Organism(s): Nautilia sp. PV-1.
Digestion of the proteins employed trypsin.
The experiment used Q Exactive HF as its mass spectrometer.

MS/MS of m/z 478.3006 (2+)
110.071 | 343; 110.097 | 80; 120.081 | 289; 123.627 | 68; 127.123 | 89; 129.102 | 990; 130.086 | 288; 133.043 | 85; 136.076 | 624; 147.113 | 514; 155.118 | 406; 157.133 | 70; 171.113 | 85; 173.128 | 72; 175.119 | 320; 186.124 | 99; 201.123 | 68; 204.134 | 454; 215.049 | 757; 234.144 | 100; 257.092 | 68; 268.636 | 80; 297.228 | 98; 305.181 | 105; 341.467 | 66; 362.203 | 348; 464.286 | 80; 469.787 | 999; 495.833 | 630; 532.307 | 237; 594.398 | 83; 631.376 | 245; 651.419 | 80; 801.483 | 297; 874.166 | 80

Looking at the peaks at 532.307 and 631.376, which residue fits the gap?
The residue mass of valine (V) is 99.068, which matches the gap of 99.069.

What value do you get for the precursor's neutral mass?
Evaluating 2 × (m/z − 1.00728) gives 954.587 Da.

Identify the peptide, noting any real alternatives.
- [+26.0157]-KGIVGIGTGK: fairly high

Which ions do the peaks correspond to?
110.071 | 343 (unassigned); 110.097 | 80 (unassigned); 120.081 | 289 (unassigned); 123.627 | 68 (unassigned); 127.123 | 89 (a1+); 129.102 | 990 (y1-H2O+); 130.086 | 288 (y1-NH3+); 133.043 | 85 (unassigned); 136.076 | 624 (unassigned); 147.113 | 514 (y1+); 155.118 | 406 (b1+); 157.133 | 70 (unassigned); 171.113 | 85 (internal GI); 173.128 | 72 (unassigned); 175.119 | 320 (unassigned); 186.124 | 99 (y2-H2O+); 201.123 | 68 (unassigned); 204.134 | 454 (y2+); 215.049 | 757 (unassigned); 234.144 | 100 (unassigned); 257.092 | 68 (unassigned); 268.636 | 80 (unassigned); 297.228 | 98 (a3+); 305.181 | 105 (y3+); 341.467 | 66 (unassigned); 362.203 | 348 (y4+); 464.286 | 80 (b5-NH3+); 469.787 | 999 (precursor-NH3++); 495.833 | 630 (unassigned); 532.307 | 237 (y6+); 594.398 | 83 (b6+); 631.376 | 245 (y7+); 651.419 | 80 (b7+); 801.483 | 297 (y9+); 874.166 | 80 (unassigned)

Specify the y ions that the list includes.
y1, y2, y3, y4, y6, y7 and y9.

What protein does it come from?
Small ribosomal subunit protein uS5 (rpsE, B9L6L6, Nautilia profundicola), residues 48 to 57.

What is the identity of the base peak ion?
At m/z 469.787: precursor-NH3++, corresponding to the whole peptide after loss of ammonia.